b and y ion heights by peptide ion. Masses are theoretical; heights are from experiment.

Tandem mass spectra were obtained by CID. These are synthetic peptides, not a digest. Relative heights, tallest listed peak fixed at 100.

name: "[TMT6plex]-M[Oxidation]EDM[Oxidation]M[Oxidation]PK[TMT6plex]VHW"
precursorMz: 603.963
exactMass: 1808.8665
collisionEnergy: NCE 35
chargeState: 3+
m_z: [342.156,441.224,448.271,506.248,521.789,595.307,621.275,652.820,685.332,734.866,768.311,803.396,895.535,915.346]
I: [39,6,22,11,17,39,56,22,28,100,11,11,11,6]
ion: ["y2","y3","y5^2","b2","y6^2","y7^2","b3","y8^2","b7^2","b8^2","b4","b9^2","y5","b5"]

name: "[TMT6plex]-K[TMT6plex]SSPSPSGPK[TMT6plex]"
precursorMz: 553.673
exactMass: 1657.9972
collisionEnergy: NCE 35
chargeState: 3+
m_z: [237.168,294.218,337.734,357.721,376.276,381.250,401.237,429.776,449.763,473.328,493.279,521.818,530.350,536.795,565.335,587.428,593.845,617.382,642.372,674.460,714.435,761.492,801.467,858.545,898.520,945.577,985.552,1072.584]
I: [4,5,6,24,19,44,3,7,10,100,7,42,39,30,14,4,21,19,3,6,44,12,10,6,14,14,2,2]
ion: ["y2^2","b1^2","b2^2","y5^2","y1","b3^2","y6^2","b4^2","y7^2","y2","y8^2","b6^2","y3","y9^2","b7^2","b1","b8^2","y4","b9^2","b2","y5","b3","y6","b4","y7","b5","y8","y9"]

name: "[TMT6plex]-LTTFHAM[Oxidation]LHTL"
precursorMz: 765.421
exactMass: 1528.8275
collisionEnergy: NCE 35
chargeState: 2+
m_z: [315.668,343.254,370.208,444.302,450.761,483.293,524.278,545.350,580.820,594.298,630.328,649.350,692.418,699.874,701.365,829.477,838.424,900.514,985.492,1047.549,1086.540,1160.634,1187.588]
I: [1,4,11,3,5,4,23,5,34,1,6,100,14,66,16,18,5,15,3,15,3,28,6]
ion: ["y5^2","b1","y3","b2","b6^2","y4","b7^2","b3","b8^2","y10^2","y5","b9^2","b4","b10^2","y6","b5","y7","b6","y8","b7","y9","b8","y10"]

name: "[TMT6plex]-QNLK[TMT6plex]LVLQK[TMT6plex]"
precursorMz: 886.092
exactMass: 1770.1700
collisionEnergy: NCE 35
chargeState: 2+
m_z: [358.229,358.747,376.276,471.810,472.272,504.334,528.352,577.887,585.356,593.918,617.418,634.429,650.460,698.458,707.482,716.487,829.571,942.614,1055.698,1154.766,1186.829,1267.850,1299.913,1395.909,1413.956]
I: [16,6,100,6,10,31,10,30,15,8,83,20,11,35,38,44,60,72,40,79,35,52,19,46,51]
ion: ["b1","y4^2","y1","b4^2","b2","y2","b5^2","b6^2","b3","y6^2","y3","b7^2","y7^2","b8^2","y8^2","y4","y5","b4","b5","b6","y6","b7","y7","b8","y8"]

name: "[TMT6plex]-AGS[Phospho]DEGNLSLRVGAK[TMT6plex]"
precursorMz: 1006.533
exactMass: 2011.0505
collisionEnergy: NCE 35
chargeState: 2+
m_z: [301.207,358.229,376.276,447.313,480.314,504.334,525.227,536.856,593.877,603.403,622.388,640.254,686.909,705.335,744.423,754.869,759.504,769.297,783.380,818.898,826.318,827.922,856.432,872.588,940.361,959.620,1053.445,1072.704,1140.477,1186.747,1243.768,1253.561,1372.811,1409.662,1487.838,1508.731,1636.789,1654.836]
I: [3,3,39,5,4,7,1,1,4,7,4,14,10,2,10,10,11,20,9,16,10,11,7,21,30,100,5,10,4,2,11,3,26,5,7,4,7,2]
ion: ["b1","b2","y1","y2","y7^2","y3","b3","y8^2","y9^2","y4","y10^2","b4","y11^2","b11^2","y12^2","b12^2","y5","b5","b13^2","b14^2","b6","y13^2","y14^2","y6","b7","y7","b8","y8","b9","y9","y10","b10","y11","b11","y12","b12","b14","y13"]

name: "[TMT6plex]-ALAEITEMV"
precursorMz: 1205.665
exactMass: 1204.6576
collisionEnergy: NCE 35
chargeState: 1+
m_z: [414.291,485.328,614.371,727.455,828.503,957.545,1088.586]
I: [9,11,48,51,33,100,97]
ion: ["b2","b3","b4","b5","b6","b7","b8"]